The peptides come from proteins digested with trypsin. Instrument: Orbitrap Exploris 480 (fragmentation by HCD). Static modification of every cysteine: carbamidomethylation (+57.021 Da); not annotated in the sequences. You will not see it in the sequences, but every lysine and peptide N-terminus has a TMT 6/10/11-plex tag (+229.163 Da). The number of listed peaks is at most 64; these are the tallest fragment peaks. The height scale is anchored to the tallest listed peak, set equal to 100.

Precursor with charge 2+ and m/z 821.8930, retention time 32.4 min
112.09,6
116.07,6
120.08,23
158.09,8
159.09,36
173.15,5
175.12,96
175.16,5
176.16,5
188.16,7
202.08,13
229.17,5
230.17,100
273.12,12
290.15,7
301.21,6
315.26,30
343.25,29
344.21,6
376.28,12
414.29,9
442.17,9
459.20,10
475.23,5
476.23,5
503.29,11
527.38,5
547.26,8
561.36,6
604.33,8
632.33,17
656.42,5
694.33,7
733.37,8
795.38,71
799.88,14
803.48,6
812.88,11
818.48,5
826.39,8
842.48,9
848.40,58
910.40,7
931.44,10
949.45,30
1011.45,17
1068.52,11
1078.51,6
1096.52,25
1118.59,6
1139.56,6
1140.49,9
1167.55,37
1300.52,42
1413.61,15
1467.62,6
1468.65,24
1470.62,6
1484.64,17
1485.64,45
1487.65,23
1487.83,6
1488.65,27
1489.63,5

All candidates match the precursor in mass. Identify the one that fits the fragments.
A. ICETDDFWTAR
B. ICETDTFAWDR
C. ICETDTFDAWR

B. The matched b and y ions number 12 for A, 19 for B and 16 for C.

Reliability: very strong
Assigned peaks: 230.17 is tag ion; 175.12 is y1; 795.38 is y6; 848.40 is b5; 1300.52 is y10; 1167.55 is b8; 159.09 is imm. W; 949.45 is b6; 315.26 is a1; 343.25 is b1; 1096.52 is b7; 1468.65 is b10; 120.08 is imm. F; 1011.45 is y8; 632.33 is b3; 273.12 is y2-17; 1068.52 is a7; 503.29 is b2; 812.88 is parent-18(2+); 931.44 is b6-18; 459.20 is y3-17; 1140.49 is y9; 158.09 is y1-17; 733.37 is b4; 547.26 is y4; 604.33 is a3; 910.40 is y7; 290.15 is y2; 694.33 is y5; 112.09 is imm. R-17; 1078.51 is b7-18; 1139.56 is a8; 476.23 is y3